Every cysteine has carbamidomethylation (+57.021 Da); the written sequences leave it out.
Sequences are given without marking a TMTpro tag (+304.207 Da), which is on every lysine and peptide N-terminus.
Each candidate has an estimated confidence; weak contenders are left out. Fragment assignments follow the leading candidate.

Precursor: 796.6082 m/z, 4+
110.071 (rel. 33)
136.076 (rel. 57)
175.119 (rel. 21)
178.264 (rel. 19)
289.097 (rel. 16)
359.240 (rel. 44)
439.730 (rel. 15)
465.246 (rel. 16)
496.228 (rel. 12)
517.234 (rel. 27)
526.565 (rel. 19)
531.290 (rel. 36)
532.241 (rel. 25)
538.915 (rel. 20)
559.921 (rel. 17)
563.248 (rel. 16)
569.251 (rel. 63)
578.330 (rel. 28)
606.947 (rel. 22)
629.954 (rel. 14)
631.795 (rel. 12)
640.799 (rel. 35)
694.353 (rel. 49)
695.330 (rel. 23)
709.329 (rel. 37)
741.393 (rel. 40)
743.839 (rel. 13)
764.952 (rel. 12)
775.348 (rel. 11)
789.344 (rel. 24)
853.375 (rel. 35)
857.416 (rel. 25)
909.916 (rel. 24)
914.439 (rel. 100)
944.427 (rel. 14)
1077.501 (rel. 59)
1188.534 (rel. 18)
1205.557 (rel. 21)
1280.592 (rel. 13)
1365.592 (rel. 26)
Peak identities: imm(H) = 110.071, imm(Y) = 136.076, y(1) = 175.119, internal CQ = 289.097, y(3) = 359.240, b(4)^2 = 439.730, b(1) = 465.246, b(10)^3 = 526.565, y(5) = 531.290, b(11)^3 = 569.251, b(2) = 578.330, b(12)^3 = 606.947, b(8)-18^2 = 631.795, b(8)^2 = 640.799, y(6) = 694.353, b(9)^2 = 709.329, b(3) = 741.393, b(10)^2 = 789.344, b(11)^2 = 853.375, y(7) = 857.416, b(12)^2 = 909.916, y(8) = 914.439, y(9) = 1077.501, y(10)-17 = 1188.534, y(10) = 1205.557, b(8) = 1280.592, y(11) = 1365.592
Best candidate: CLYHTEGDHCQLCQYGYYGDALR
Match confidence: 0.99
Elemental formula: C131[13C]7H200N36[15N]2O43S3
Precursor error: +2.1 ppm
Explained intensity: 80%
Backbone bonds with an ion: 17 of 22
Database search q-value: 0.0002
Order not fixed by the main ion series: T5-D8, G19-D20, A21-L22

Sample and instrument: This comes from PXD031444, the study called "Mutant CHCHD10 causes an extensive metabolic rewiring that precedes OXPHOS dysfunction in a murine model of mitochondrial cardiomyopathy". The sample analysed here came from Mus musculus. Sample conditions: material: heart. enzyme=trypsin. Recorded with HCD fragmentation (instrument: Orbitrap Fusion Lumos).